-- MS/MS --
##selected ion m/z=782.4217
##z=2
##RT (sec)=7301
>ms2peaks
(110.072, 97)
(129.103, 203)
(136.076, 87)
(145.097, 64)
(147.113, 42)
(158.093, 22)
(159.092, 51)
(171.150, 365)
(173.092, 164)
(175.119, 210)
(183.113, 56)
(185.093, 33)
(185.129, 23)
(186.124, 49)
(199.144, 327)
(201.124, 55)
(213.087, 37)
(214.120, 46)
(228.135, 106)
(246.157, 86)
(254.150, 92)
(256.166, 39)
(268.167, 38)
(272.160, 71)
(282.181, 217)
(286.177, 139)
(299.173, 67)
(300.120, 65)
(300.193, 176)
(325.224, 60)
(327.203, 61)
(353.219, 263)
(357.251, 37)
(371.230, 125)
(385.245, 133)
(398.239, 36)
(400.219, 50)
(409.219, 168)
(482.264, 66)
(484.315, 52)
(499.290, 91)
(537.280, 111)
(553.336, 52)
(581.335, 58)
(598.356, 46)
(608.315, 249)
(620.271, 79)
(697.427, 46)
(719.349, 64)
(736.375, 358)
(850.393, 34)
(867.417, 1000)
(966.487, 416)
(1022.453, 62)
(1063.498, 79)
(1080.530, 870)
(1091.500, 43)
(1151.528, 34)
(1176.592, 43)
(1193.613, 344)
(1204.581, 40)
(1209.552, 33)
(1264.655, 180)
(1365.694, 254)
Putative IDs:
1. VVTALNVMQAQYAR - 0.99
Modified residues: none | Chemical formula: C68H114N20O20S | Theoretical neutral mass: 1562.8239 Da | Error: +3.2 ppm | Intensity explained: 87% | Bond coverage: 12 of 13 | From protein: Unconventional myosin-Ia (MYO1A, Q9UBC5) | Residues: 329-342 | Taxon: Homo sapiens
Peaks accounted for:
136.08	immonium Y
145.10	internal-TA-28
158.09	y1-17
171.15	a2
173.09	internal-TA
175.12	y1
183.11	internal-VT-18
185.13	internal-AL
186.12	internal-NV-28
199.14	b2
201.12	internal-VT
214.12	internal-NV
228.14	internal-LN
246.16	y2
254.15	internal-VTA-18
268.17	internal-TAL-18
272.16	internal-VTA
282.18	b3-18
286.18	internal-TAL
299.17	internal-ALN
300.19	b3
327.20	internal-LNV
353.22	b4-18
371.23	b4
385.25	internal-VTAL
398.24	internal-ALNV
400.22	internal-TALN
409.22	y3
484.32	b5
537.28	y4
581.34	b6-17
598.36	b6
608.32	y5
697.43	b7
719.35	y6-17
736.38	y6
850.39	y7-17
867.42	y7
966.49	y8
1063.50	y9-17
1080.53	y9
1176.59	y10-17
1193.61	y10
1264.66	y11
1365.69	y12

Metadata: The sample analysed here came from Homo sapiens. Protease: trypsin. Fragmentation type: HCD.